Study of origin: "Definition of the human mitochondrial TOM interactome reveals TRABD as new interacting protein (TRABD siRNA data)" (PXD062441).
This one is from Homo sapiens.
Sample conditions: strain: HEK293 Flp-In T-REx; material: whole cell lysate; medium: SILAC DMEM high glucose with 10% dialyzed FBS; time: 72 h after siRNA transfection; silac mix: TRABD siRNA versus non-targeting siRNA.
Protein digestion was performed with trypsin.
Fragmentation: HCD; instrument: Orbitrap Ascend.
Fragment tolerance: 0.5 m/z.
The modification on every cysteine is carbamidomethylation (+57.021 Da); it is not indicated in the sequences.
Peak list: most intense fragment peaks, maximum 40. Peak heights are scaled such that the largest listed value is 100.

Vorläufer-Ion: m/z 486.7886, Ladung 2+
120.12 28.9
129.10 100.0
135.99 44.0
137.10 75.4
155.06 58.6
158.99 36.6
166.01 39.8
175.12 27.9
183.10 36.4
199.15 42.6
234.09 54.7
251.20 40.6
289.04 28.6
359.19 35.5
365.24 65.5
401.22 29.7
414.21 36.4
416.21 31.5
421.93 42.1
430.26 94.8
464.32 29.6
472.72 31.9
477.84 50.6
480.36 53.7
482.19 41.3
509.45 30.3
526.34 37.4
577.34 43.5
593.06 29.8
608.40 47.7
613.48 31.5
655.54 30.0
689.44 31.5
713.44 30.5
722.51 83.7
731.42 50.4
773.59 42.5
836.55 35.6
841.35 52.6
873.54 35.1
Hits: {"IHNVGSPLK[+8.0142]": "99%"}
Mods: a heavy SILAC label on K9
Monoisotopic mass: 971.5644 Da
Share of listed intensity explained: 30%
Cleavages seen: 5 of 8
Protein match: DNA mismatch repair protein Msh6 (MSH6, P52701)
Protein positions: 825-833
Ions assigned: y8++ at 430.26, y7 at 722.51, b3 or y3 at 365.24, y1 at 155.06, p-H2O++ at 477.84, y6 at 608.40, b2 at 251.20, y5 at 509.45, b8-NH3++ or b8-H2O++ at 401.22, b4 at 464.32